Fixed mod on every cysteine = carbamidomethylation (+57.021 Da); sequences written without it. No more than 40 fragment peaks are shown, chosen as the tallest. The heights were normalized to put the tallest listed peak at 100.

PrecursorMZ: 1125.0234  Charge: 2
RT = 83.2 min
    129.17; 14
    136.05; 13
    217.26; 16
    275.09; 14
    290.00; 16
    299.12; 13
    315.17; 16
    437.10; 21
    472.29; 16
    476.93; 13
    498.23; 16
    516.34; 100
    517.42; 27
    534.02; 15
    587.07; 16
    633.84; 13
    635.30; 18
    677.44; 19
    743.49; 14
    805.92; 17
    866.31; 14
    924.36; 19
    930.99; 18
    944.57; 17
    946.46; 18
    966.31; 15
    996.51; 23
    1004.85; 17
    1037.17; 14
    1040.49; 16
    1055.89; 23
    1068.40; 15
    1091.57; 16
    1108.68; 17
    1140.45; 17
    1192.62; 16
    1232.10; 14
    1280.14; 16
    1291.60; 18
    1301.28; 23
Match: CEFYSEAAVTSGNFVAPPFR
Match confidence: probable
Could also be: nothing close
Mods: only the fixed ones
Molecular formula: C102H145N25O31S
Precursor mass error: +2.8 ppm
Cleavages seen: 6 of 19
Precursor neutral mass: 2248.032 Da
Residues the ladder does not order: C1-E2, Y4-A8, S11-A16, P17-R20
Matched peaks:
516.34 y4
1091.57 y10
1192.62 y11
1291.60 y12
290.00 b2
437.10 b3
498.23 y4-H2O
1140.45 b10-H2O
136.05 Imm-Y
517.42 y4 isotope

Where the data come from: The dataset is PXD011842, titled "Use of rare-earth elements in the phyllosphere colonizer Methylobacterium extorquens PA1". The sample was obtained from Methylorubrum extorquens PA1. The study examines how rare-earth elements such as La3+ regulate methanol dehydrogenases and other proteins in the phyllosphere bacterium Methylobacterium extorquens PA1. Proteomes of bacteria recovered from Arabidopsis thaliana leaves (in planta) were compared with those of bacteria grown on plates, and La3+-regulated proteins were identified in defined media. Experimental condition: strain: PA1; material: bacterial cells. Protease: trypsin. Fragmentation: HCD; instrument: Orbitrap Fusion. MS2 resolution: low (0.5 m/z tolerance).